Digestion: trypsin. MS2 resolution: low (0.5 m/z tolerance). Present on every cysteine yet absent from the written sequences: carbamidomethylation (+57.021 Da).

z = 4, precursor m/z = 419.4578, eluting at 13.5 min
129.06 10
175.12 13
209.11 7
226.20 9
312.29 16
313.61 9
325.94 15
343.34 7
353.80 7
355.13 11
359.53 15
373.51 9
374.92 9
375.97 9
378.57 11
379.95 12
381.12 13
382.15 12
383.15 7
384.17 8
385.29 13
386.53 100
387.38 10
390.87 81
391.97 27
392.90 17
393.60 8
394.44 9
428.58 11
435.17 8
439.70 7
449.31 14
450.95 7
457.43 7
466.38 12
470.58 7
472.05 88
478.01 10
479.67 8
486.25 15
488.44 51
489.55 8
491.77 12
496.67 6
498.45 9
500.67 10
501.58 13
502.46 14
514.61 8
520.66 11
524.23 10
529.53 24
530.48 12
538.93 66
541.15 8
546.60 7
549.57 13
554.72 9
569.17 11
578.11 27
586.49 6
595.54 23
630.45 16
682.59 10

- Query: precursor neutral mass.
  1673.802 Da = 4 × (m/z − 1.00728).

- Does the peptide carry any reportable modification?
  No modification to report.

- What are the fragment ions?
  y1 175.12, y2 312.29, y3 449.31, b4 486.25, y7^2 488.44, y8^2 538.93, y9-H2O^2 586.49, y9^2 595.54, b11^2 682.59

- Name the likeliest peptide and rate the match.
  DKEIITHCQTHHR
ID confidence: 99%

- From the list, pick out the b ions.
  b4 and b11.